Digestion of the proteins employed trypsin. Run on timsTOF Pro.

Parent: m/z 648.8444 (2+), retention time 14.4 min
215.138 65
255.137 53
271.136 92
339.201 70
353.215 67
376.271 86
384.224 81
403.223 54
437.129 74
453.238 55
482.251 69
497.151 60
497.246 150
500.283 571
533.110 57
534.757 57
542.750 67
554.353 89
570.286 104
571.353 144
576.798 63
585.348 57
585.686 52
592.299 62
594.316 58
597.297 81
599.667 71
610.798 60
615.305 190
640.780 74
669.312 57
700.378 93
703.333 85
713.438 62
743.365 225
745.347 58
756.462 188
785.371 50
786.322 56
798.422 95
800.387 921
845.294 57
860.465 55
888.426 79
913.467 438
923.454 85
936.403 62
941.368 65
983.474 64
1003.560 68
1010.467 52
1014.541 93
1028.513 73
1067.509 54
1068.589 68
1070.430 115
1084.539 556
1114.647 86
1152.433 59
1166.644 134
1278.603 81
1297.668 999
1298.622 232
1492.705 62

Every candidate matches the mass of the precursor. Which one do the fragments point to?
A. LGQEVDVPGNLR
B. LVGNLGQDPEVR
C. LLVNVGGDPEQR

LVGNLGQDPEVR (B). In terms of matched b and y ions, the counts are 1 for A, 9 for B and 1 for C.

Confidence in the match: 0.99
Interpreted peaks:
mz,ion
800.387,y7
500.283,y4
1084.539,y10
913.467,y8
743.365,y6
615.305,y5
597.297,y5-H2O
384.224,b4
592.299,y11++
1067.509,y10-NH3
403.223,y3